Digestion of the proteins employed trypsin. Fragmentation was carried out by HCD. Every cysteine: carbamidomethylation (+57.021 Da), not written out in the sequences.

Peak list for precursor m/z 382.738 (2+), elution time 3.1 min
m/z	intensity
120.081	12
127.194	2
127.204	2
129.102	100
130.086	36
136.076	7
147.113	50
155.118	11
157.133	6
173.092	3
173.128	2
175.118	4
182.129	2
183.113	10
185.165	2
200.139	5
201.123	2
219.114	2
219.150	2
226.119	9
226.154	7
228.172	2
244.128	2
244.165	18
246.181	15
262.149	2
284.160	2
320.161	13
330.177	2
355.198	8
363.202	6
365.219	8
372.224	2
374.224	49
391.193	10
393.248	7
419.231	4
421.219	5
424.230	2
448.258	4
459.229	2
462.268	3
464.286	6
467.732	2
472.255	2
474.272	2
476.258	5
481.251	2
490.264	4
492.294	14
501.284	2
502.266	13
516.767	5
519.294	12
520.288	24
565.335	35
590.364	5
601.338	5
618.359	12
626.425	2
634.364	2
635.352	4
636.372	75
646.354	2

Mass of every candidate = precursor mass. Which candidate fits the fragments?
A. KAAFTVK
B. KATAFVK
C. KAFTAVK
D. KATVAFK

KATAFVK, labeled B. Matched b and y ion counts: 7 for A, 10 for B, 8 for C and 7 for D.

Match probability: 0.99
Assigned peaks:
- F immonium, 120.081
- y1-H2O, 129.102
- y1-NH3, 130.086
- y1, 147.113
- int(AT), 173.092
- b2-H2O, 182.129
- b2-NH3, 183.113
- b2, 200.139
- int(AF), 219.114
- int(ATA-H2O), 226.119
- y2-H2O, 228.172
- int(ATA), 244.128
- y2, 246.181
- b3-NH3, 284.160
- int(TAF), 320.161
- b4-NH3, 355.198
- b4, 372.224
- precursor-NH3^2, 374.224
- y3, 393.248
- int(TAFV), 419.231
- y4, 464.286
- b5-H2O, 501.284
- b5-NH3, 502.266
- b5, 519.294
- y5, 565.335
- a6, 590.364
- b6-NH3, 601.338
- b6, 618.359
- y6, 636.372